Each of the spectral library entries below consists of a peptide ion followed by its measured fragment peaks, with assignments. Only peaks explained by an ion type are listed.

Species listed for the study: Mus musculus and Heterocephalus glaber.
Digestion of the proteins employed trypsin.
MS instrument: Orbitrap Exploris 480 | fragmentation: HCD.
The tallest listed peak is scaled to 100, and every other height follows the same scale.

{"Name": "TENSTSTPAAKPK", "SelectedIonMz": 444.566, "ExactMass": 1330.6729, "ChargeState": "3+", "m_z": [129.103,141.103,143.082,169.098,174.087,200.140,202.083,203.103,226.157,231.097,240.135,244.167,297.192,306.198,345.139,368.230,372.263,414.163,514.334,515.209,611.389,799.460,900.521], "intensity": [47,13,7,18,10,23,13,51,10,27,23,33,7,64,7,37,11,9,50,9,100,9,6], "label": ["y1-H2O","int(PA-CO)","int(AA)","int(PA)","int(NS-CO)","int(AK)","int(NS)","a2","y2-H2O","b2","int(PAA)","y2","int(AKP)","y6++","b3","int(PAAK)","y3","b4-H2O","y5","b5-H2O","y6","y8","y9"]}
Confidence: 0.99

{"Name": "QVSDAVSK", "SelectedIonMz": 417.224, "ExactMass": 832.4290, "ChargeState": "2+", "m_z": [129.103,130.087,147.113,200.139,203.066,210.125,211.106,216.135,234.146,274.103,333.215,373.174,404.248,408.216,412.183,413.169,483.220,519.275,582.289,606.310,705.370], "intensity": [27,14,14,29,13,7,9,16,71,27,15,8,31,50,18,12,49,26,16,100,8], "label": ["y1-H2O","y1-NH3","y1","a2","int(SD)","b2-H2O","b2-NH3","y2-H2O","y2","int(SDA)","y3","int(VSDA)","y4","prec-H2O++","b4-H2O","b4-NH3","b5-H2O","y5","b6-H2O","y6","y7"]}
Confidence: 0.99

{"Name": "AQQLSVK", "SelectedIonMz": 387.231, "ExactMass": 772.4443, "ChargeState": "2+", "m_z": [129.103,130.086,147.114,183.077,200.104,242.149,246.182,333.214,342.708,446.295,556.344,557.332,574.360,685.391], "intensity": [100,34,96,64,87,26,31,82,33,62,46,84,89,75], "label": ["y1-H2O","y1-NH3","y1","b2-NH3","b2","int(QL)","y2","y3","y6-H2O++","y4","y5-H2O","y5-NH3","y5","y6-NH3"]}
Confidence: 0.99

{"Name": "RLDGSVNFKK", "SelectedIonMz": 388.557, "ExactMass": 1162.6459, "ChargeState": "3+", "m_z": [120.081,129.102,130.086,147.114,234.125,260.152,262.119,268.663,270.193,275.207,276.173,385.221,422.278,442.243,501.278,511.262,519.293,529.274,536.321,600.347,628.345,635.387], "intensity": [8,40,9,8,8,6,5,7,6,14,8,19,12,39,38,37,20,100,47,11,13,10], "label": ["imm F","y1-H2O","y1-NH3","y1","int(NF-CO)","y4-NH3++","int(NF)","y4++","b2","y2","int(FK)","b3","y3","b4","a5","b5-H2O","y4-NH3","b5","y4","a6","b6","y5"]}
Confidence: 0.99

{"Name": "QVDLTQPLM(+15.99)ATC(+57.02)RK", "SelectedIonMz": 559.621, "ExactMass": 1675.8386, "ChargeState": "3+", "m_z": [129.103,147.113,183.150,200.139,201.123,210.125,211.108,211.145,228.135,229.119,230.114,312.157,325.151,326.136,330.167,358.179,391.688,438.236,448.226,463.241,464.754,496.755,539.284,551.778,552.273,553.949,564.296,611.309,635.332,667.342,685.347,718.368,725.365,725.865,782.366,831.448,895.443,928.504,992.501], "intensity": [16,11,15,41,29,7,11,8,9,15,22,13,10,13,14,11,8,12,9,8,29,100,14,18,40,13,20,23,42,44,10,44,11,13,41,8,7,53,81], "label": ["y1-H2O","y1","int(PL-CO)","a2","int(DL-CO)","b2-H2O","b2-NH3","int(PL)","b2","int(DL)","int(TQ)","int(DLT-H2O)","b3-H2O","b3-NH3","int(DLT)","int(PLM(+15.99))","y6++","b4-H2O","y7++","y3","y8-CH4SO++","y8++","b5-H2O","y9-H2O++","y9-NH3++","prec-NH3+++","y4","y10++","y5","b6-H2O","b6","y6-CH4SO","y12++","y12++ isotope","y6","y7-CH4SO","y7","y8-CH4SO","y8"]}
Confidence: 0.99